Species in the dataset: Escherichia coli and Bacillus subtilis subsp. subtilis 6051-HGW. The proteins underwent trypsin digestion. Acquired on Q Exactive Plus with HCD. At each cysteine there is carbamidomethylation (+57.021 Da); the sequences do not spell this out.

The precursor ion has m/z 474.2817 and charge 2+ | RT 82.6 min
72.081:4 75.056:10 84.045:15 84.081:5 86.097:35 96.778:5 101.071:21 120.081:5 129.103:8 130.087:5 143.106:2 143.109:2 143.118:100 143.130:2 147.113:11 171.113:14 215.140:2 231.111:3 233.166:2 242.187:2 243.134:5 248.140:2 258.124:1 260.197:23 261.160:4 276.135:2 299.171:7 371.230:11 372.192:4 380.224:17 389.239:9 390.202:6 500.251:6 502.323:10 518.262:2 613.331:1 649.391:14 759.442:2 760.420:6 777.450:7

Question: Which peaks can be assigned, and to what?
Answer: 147.113 (y1 +K), 260.197 (y2 +L), 389.239 (y3 +E), 502.323 (y4 +L), 649.391 (y5 +F), 777.450 (y6 +Q), 171.113 (b2 +GI), 299.171 (b3 +Q), 129.103 (y1-H2O), 130.087 (y1-NH3), 242.187 (y2-H2O), 371.230 (y3-H2O), 759.442 (y6-H2O), 760.420 (y6-NH3), 380.224 (y6-H2O^2), 143.118 (a2), 215.140 (internal LE-CO), 233.166 (internal FL-CO), 243.134 (internal LE), 248.140 (internal QF-CO), 261.160 (internal FL), 276.135 (internal QF), 372.192 (internal FLE-H2O), 390.202 (internal FLE), 518.262 (internal QFLE), 84.045 (imm E-H2O), 84.081 (imm K-NH3), 86.097 (imm L/I), 101.071 (imm Q), 120.081 (imm F)

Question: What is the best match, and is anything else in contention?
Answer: GIQFLELK (confidence 99%)

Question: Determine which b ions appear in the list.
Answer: b2 and b3.